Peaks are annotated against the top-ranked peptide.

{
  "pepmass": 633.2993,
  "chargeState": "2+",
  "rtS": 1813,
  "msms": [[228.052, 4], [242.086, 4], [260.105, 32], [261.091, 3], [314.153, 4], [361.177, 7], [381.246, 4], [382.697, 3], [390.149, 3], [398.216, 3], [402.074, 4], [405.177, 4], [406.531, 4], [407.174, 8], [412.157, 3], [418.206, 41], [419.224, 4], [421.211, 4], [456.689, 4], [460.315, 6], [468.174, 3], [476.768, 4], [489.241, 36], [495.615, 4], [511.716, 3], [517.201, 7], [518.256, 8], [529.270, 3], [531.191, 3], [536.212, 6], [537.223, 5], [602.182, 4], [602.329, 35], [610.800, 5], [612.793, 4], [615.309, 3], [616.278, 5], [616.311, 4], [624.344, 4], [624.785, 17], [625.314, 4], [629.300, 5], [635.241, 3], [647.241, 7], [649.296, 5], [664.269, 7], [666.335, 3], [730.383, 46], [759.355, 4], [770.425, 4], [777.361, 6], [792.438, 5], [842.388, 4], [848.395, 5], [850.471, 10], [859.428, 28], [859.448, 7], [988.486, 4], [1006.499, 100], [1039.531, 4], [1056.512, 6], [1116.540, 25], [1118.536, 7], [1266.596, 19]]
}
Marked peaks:
361.18 → y3
418.21 → y4
489.24 → y5
602.33 → y6
730.38 → y7
859.43 → y8
1006.50 → y9
260.11 → b2
407.17 → b3
536.21 → b4
664.27 → b5
777.36 → b6
848.40 → b7
842.39 → y8-NH3
421.21 → y8-H2O^2
988.49 → y9-H2O
1116.54 → y10-H2O
390.15 → b3-NH3
647.24 → b5-NH3
759.36 → b6-H2O
624.79 → precursor-NH3^2
405.18 → int(QFE)
518.26 → int(FEQL)
Call: MQFEQLAGGER
Reliability: 0.99
Elemental formula: C53H84N16O18S | Monoisotopic mass: 1264.5870 Da | Precursor mass error: -2.3 ppm | Explained intensity: 69% | Cleavages seen: 7 of 10 | Source protein: Alanine--tRNA ligase (alaS, Q9A5C1) | Precursor neutral mass: 1264.584 Da | Specificity: one end was not made by the enzyme | Stretches of unproven order: M1-Q2, G9-R11

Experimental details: Source organism: Caulobacter vibrioides NA1000. Sample conditions: strain: NA1000; medium: PYE. Protein cleavage by trypsin. Note that the instrument was timsTOF Pro.